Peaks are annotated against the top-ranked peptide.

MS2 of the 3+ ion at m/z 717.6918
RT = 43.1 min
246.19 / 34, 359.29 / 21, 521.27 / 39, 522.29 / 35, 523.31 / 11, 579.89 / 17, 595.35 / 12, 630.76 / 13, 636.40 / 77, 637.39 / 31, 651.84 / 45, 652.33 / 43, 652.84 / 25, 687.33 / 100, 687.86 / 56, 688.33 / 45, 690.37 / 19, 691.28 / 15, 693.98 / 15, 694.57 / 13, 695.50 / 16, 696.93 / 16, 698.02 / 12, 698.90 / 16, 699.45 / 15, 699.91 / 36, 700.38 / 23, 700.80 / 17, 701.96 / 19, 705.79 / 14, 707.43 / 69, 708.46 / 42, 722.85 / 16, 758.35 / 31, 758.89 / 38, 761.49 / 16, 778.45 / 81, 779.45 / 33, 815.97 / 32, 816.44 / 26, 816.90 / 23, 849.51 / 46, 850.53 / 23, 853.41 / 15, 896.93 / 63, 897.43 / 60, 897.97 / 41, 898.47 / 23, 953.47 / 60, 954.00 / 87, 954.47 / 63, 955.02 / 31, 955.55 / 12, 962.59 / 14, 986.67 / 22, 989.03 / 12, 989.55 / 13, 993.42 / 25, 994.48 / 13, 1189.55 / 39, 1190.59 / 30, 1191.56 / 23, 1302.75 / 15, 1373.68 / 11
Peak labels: 246.19 y2; 359.29 y3; 522.29 y4; 636.40 y5; 707.43 y6; 778.45 y7; 849.51 y8; 962.59 y9; 579.89 y11²⁺; 815.97 y15²⁺; 521.27 b4; 993.42 b8; 1189.55 b10; 595.35 b10²⁺; 1302.75 b11; 651.84 b11²⁺; 1373.68 b12; 687.33 b12²⁺; 722.85 b13²⁺; 758.35 b14²⁺; 896.93 b16²⁺; 953.47 b17²⁺; 989.03 b18²⁺; 690.37 y6-NH3; 761.49 y7-NH3; 693.98 y13-H2O²⁺; 523.31 y4 isotope; 637.39 y5 isotope; 708.46 y6 isotope; 779.45 y7 isotope; 850.53 y8 isotope; 994.48 b8 isotope; 1190.59 b10 isotope
Sequences that fit:
1) LMFEPEDMPVLAAANYLAR (confidence 99%)
Modifications: none
Calculated monoisotopic mass: 2150.0540 Da
Matched intensity: 56%
Cleavages seen: 11 of 18
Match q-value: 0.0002
Species: Bifidobacterium longum
Neutral mass: 2150.054 Da

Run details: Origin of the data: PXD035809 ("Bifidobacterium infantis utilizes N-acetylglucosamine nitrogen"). Organisms in this study: Bifidobacterium longum subsp. infantis and Bifidobacterium longum subsp. infantis ATCC 15697 = JCM 1222 = DSM 20088. Conditions of this sample: strain: ATCC 15697 (UMA 272); material: cells; medium: modified MRS with L-cysteine 0.03% only; time: mid-exponential phase. The enzyme used for digestion was trypsin. Data acquired on Orbitrap Fusion. Fragment tolerance: 0.5 m/z.